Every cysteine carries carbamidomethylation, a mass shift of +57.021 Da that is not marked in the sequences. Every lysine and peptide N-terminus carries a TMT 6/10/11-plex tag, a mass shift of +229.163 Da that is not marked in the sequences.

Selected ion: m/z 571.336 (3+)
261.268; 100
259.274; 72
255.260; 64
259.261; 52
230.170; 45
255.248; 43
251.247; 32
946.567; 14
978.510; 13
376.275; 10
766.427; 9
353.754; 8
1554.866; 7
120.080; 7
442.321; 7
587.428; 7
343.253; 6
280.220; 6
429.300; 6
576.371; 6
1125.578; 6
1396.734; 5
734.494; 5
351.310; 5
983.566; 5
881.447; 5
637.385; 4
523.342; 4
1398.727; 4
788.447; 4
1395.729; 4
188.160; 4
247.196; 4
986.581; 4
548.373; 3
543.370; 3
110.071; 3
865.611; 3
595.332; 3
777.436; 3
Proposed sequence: KFPDENFK (0.90)
Modified residues: only the fixed ones | Elemental formula: C72[13C]12H129N14[15N]3O20 | Monoisotopic mass: 1710.9913 Da | Explained intensity: 22% | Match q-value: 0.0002 | Protein match: Peptidyl-prolyl cis-trans isomerase (MGAL_10B049329, A0A8B6FRF5) | Residues: 149-156 | Neutral mass: 1710.986 Da | Order not shown by the fragments: none
Explained peaks: immonium F at 120.080 | tag ion at 230.170 | y1 at 376.275 | y2 at 523.342 | b1 at 587.428 | b6 2+ at 595.332 | y3 at 637.385 | b2 at 734.494 | y4 at 766.427 | y5 at 881.447 | b4 at 946.567 | y6 at 978.510 | y7 at 1125.578

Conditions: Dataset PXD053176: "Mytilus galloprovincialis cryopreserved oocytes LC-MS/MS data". The material is from Mytilus galloprovincialis. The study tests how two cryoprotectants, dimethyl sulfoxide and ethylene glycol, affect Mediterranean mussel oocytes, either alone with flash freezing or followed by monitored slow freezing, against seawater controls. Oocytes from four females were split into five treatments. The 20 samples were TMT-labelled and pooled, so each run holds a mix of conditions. Conditions of this sample: material: oocytes; multiplexed conditions: seawater control, DMSO 1.5 M, ethylene glycol 1.5 M, each cryoprotectant with flash freezing or monitored slow freezing; fraction: 5. The proteins were cleaved with trypsin. Mass spectrometer: LTQ Orbitrap Elite.